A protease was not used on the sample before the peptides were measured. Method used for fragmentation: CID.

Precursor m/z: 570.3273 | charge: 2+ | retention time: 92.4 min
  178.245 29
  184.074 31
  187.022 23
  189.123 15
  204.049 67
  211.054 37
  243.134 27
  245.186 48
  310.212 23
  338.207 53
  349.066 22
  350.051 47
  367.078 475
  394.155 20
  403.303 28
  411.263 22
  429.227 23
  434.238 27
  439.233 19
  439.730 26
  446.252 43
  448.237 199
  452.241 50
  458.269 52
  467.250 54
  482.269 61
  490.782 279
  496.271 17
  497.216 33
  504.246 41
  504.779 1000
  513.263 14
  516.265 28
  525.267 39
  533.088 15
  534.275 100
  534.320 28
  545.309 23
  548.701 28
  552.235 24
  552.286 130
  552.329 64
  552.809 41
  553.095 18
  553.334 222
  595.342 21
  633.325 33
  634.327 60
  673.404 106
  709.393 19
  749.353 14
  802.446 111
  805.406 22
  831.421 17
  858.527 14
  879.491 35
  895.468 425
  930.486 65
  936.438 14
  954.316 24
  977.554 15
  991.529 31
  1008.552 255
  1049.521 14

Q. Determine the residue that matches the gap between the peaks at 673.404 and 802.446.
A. Gap: 129.042 | Match: glutamate (E) | Residue mass: 129.043

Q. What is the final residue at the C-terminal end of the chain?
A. Leucine or isoleucine (L/I).

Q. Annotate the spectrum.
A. 504.779 = b8^2; 895.468 = b7; 1008.552 = b8; 448.237 = b7^2; 802.446 = y6; 673.404 = y5; 467.250 = b4; 338.207 = b3; 458.269 = y7^2; 245.186 = y2; 991.529 = b8-NH3; 243.134 = int(IE); 310.212 = a3; 545.309 = y4; 429.227 = int(KNW); 595.342 = b5; 439.233 = b7-H2O^2; 709.393 = b6; 496.271 = b8-NH3^2

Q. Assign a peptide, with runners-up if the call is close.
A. {"[-17.0265]-QLIEKNWLL": "99%"}

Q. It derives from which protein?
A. Kinesin-like protein KIF15 (KIF15, Q9NS87), residues 1210 to 1218.

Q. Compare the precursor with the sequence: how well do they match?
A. A theoretical m/z of 570.3266 puts the error at +1.2 ppm.

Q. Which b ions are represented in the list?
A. b3, b4, b5, b6, b7 and b8.

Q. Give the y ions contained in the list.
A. y2, y4, y5, y6 and y7.